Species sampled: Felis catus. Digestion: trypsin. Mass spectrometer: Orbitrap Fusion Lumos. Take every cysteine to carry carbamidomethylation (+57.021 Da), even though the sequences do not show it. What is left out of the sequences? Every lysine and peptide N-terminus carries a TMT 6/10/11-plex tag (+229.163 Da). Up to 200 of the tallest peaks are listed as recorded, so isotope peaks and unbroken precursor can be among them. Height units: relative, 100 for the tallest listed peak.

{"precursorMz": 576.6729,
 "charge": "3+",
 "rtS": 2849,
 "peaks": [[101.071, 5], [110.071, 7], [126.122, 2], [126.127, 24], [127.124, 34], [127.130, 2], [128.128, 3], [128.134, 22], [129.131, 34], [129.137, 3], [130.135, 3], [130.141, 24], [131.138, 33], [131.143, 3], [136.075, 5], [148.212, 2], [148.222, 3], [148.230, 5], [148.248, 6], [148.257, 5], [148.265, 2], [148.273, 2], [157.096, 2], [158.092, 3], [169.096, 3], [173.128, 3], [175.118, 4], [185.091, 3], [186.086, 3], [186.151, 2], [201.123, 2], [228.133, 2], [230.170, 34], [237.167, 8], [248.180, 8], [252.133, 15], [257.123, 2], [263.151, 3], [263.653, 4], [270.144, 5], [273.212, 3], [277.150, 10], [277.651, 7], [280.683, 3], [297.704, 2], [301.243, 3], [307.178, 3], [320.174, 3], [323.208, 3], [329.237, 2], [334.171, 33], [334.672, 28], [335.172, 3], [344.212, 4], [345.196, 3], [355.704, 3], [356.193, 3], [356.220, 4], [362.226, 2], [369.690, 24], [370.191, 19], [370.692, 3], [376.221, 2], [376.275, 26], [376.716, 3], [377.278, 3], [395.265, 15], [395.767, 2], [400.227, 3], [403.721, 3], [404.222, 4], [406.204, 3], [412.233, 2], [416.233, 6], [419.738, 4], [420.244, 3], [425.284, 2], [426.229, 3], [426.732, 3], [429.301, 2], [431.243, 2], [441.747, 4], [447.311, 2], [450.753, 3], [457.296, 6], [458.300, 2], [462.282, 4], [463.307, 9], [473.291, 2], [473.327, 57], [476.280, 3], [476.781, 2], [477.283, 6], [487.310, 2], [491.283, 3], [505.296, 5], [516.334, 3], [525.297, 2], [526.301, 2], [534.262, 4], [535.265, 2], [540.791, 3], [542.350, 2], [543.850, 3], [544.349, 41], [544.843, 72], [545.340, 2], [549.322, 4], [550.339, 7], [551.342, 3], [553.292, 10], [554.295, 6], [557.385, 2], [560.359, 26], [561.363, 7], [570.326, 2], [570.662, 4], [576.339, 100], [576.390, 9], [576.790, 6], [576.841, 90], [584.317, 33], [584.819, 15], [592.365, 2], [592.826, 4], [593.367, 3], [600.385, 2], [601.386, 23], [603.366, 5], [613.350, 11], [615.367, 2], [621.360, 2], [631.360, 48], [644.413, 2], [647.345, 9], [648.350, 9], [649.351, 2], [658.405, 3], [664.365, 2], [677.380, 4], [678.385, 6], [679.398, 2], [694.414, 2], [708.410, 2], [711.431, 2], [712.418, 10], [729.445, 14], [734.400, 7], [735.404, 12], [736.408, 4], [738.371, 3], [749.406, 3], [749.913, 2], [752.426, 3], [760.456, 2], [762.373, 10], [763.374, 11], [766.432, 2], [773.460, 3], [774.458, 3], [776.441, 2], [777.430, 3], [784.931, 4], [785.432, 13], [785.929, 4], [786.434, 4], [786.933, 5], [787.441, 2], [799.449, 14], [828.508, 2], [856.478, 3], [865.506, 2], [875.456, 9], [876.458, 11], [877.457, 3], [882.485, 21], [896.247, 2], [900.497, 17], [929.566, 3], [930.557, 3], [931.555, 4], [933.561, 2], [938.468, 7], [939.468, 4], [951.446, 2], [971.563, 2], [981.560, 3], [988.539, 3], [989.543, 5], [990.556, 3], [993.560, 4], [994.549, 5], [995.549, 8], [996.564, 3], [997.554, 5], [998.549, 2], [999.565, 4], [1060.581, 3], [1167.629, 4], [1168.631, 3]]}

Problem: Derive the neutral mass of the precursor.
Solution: Multiplying (m/z − 1.00728) by 3 gives a neutral mass of 1726.997 Da.

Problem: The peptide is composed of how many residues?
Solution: It contains 14 residues.

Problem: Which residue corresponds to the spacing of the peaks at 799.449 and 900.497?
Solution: The separation is 101.048, consistent with threonine (T) at residue mass 101.048.

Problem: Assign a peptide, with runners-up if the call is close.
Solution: SGGLSPATVQGAPK [99%]

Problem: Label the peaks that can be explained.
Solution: {"101.07": "imm Q", "126.12": "tag reporter", "126.13": "tag reporter", "127.12": "tag reporter", "127.13": "tag reporter", "128.13": "tag reporter", "128.13": "tag reporter", "129.13": "tag reporter", "129.14": "tag reporter", "130.14": "tag reporter", "130.14": "tag reporter", "131.14": "tag reporter", "131.14": "tag reporter", "228.13": "int. GGL", "230.17": "cleaved tag", "237.17": "y2 2+", "252.13": "int. PAT-H2O", "257.12": "int. QGA", "270.14": "int. PAT", "356.19": "int. VQGA", "376.28": "y1", "377.28": "y1 13C", "431.24": "b3", "473.33": "y2", "554.30": "int. PATVQG", "601.39": "y4", "603.37": "a5", "613.35": "b5-H2O", "631.36": "b5", "712.42": "y5-NH3", "729.45": "y5", "799.45": "b7", "828.51": "y6", "882.49": "b8-H2O", "900.50": "b8", "929.57": "y7", "971.56": "a9", "981.56": "b9-H2O", "999.57": "b9", "1167.63": "b11-NH3", "1168.63": "b11-NH3 13C"}

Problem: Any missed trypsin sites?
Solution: No, none.